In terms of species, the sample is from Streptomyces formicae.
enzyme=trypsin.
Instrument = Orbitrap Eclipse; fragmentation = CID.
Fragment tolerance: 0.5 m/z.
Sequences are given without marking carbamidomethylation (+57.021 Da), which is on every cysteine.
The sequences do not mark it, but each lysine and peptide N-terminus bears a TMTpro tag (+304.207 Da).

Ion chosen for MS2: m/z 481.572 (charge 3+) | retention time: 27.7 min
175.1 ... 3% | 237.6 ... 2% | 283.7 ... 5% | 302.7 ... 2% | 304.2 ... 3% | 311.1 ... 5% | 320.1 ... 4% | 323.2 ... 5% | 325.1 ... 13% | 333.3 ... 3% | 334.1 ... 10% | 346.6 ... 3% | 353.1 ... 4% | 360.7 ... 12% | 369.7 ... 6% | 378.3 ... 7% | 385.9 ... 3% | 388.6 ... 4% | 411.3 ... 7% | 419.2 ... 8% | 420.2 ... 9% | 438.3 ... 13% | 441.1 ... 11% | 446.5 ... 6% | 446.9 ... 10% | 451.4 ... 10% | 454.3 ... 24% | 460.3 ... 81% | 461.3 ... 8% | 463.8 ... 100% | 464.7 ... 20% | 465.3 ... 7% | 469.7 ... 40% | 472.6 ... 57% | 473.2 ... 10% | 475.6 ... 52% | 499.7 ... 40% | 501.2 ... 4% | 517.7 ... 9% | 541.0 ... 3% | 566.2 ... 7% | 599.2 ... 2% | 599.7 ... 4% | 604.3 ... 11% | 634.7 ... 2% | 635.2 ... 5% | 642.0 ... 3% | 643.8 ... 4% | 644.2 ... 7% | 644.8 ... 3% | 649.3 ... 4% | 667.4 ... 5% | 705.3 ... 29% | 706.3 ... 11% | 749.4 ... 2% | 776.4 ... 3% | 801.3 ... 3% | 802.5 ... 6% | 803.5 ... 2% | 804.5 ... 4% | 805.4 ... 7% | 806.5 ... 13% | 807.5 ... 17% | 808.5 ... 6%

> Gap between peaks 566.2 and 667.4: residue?
The two peaks differ by 101.2; this matches threonine (T), residue mass 101.0.

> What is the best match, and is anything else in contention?
GGM(+15.99)TATYHER
Match probability: 99%
Not ruled out: none close

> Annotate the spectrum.
| m/z | ion |
|---|---|
| 175.1 | y1 |
| 304.2 | y2 |
| 334.1 | a1 or b4^2+ |
| 360.7 | b5-H2O^2+ |
| 388.6 | y6^2+ |
| 419.2 | b2 |
| 420.2 | b6^2+ |
| 441.1 | y3 |
| 475.6 | precursor-H2O^3+ |
| 566.2 | b3 |
| 604.3 | y4 |
| 649.3 | b4-H2O |
| 667.4 | b4 |
| 705.3 | y5 |
| 706.3 | y5 isotope |
| 776.4 | y6 |